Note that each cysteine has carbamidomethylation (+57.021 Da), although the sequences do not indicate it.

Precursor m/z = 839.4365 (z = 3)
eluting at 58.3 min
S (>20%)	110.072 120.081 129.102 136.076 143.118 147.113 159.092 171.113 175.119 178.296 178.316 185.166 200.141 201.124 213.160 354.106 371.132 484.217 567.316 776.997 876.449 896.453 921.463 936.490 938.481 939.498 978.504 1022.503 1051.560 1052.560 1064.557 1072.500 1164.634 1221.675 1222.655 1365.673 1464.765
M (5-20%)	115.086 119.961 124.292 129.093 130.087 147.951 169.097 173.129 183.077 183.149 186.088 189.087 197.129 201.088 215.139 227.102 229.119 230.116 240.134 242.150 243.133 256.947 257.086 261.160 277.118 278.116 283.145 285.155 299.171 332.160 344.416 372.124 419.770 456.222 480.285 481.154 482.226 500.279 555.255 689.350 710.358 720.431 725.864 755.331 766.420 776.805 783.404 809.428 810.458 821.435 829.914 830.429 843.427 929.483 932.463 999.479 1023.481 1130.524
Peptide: [+27.9949]-GGNNLAAELEANLGLIEEISGYLK
Assignment confidence: leaning
Precursor neutral mass: 2515.288 Da
Interpreted peaks: Y immonium 136.076, y1-H2O 129.102, y11 1221.675, y10 1164.634, y8 938.481, b5 484.217, y5 567.316, y9 isotope 1052.560, y9 1051.560, y8-NH3 921.463, b4 371.132, y1 147.113, b4-NH3 354.106, y7 809.428, a5 456.222, b3 257.086, y4 480.285, internal-NLA 299.171, b8 755.331, b6 555.255, internal-NLG 285.155, y1-NH3 130.087

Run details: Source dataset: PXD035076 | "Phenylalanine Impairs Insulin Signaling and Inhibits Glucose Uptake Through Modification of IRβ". Species: Homo sapiens. The study asks whether phenylalanine impairs insulin signalling by modifying the insulin receptor. FLAG-tagged insulin receptor was expressed in HepG2 cells grown without or with methyl-phenylalanine, immunoprecipitated and analysed by LC-MS/MS to detect phenylalanylation of lysine 1057/1079 of the receptor beta chain. Enzymatic digestion was performed using trypsin. Data were collected with HCD fragmentation on Orbitrap Fusion Lumos.